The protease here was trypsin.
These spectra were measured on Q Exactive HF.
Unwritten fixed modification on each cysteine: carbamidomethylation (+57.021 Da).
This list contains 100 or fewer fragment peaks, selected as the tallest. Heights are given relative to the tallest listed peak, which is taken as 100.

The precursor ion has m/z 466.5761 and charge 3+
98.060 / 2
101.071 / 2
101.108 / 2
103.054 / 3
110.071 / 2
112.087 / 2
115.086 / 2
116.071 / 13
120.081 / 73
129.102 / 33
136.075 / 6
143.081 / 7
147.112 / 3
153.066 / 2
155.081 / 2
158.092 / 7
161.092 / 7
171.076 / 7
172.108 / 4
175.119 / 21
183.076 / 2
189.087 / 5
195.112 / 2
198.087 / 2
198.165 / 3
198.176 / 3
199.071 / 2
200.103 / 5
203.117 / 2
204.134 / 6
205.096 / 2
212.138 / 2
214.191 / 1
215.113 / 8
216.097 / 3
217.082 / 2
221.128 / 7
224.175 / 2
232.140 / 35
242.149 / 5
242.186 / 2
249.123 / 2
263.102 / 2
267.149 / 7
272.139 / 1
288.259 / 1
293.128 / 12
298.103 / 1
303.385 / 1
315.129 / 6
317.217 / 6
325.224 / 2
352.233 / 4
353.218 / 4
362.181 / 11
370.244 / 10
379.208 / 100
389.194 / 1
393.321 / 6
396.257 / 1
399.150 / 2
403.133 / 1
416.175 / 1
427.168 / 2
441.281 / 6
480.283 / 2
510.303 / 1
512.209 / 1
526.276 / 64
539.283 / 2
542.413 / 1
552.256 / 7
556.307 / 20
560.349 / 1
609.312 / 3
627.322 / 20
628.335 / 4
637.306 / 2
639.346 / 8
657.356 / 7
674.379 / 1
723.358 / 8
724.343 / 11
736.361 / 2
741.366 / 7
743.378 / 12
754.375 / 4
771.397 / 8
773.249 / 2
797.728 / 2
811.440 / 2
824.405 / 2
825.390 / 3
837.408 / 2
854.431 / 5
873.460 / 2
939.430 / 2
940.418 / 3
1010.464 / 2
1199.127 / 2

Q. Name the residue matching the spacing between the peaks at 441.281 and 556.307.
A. A difference of 115.026 is observed; it matches aspartate (D), residue mass 115.027.

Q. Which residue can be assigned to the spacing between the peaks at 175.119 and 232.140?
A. With a residue mass of 57.021, glycine (G) matches the gap of 57.021.

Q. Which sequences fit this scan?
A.
1) KIQADTNTFFGR: confident, 99%

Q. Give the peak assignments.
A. 379.208 -> y3, 120.081 -> immonium F, 526.276 -> y4, 232.140 -> y2, 175.119 -> y1, 556.307 -> b5, 627.322 -> y5, 724.343 -> y6-NH3, 362.181 -> y3-NH3, 370.244 -> b3, 771.397 -> b7, 639.346 -> b6-H2O, 215.113 -> y2-NH3, 723.358 -> y6-H2O, 158.092 -> y1-NH3, 221.128 -> internal TF-CO, 741.366 -> y6, 657.356 -> b6, 441.281 -> b4, 315.129 -> internal QAD, 189.087 -> internal DT-CO, 200.103 -> internal QA, 242.149 -> internal IQ, 854.431 -> b8-H2O, 754.375 -> b7-NH3, 353.218 -> b3-NH3, 172.108 -> internal QA-CO, 352.233 -> b3-H2O, 216.097 -> internal TN, 825.390 -> y7-NH3, 940.418 -> y8-NH3, 609.312 -> y5-H2O, 539.283 -> b5-NH3, 939.430 -> y8-H2O, 198.087 -> internal TN-H2O, 249.123 -> internal TF, 112.087 -> immonium R-NH3, 1010.464 -> y9-H2O, 101.071 -> immonium Q, 824.405 -> y7-H2O, 242.186 -> b2, 199.071 -> internal DT-H2O, 205.096 -> internal FG, 212.138 -> b4-H2O++, 217.082 -> internal DT, 224.175 -> b2-H2O, 101.108 -> a1, 416.175 -> internal QADT, 214.191 -> a2

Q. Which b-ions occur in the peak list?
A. b2, b3, b4, b5, b6 and b7.

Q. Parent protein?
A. Sh3 domain grb2-like protein B1 (Endophilin B1) (G4V6X1), residues 5 to 16; the same sequence is also encoded elsewhere (other genes: 1).

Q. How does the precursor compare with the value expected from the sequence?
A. The theoretical m/z is 466.5772, which gives an error of -2.5 ppm.

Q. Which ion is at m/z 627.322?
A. The peak at m/z 627.322 is assigned to y5, which represents the last 5 residues (TFFGR), charge 1+.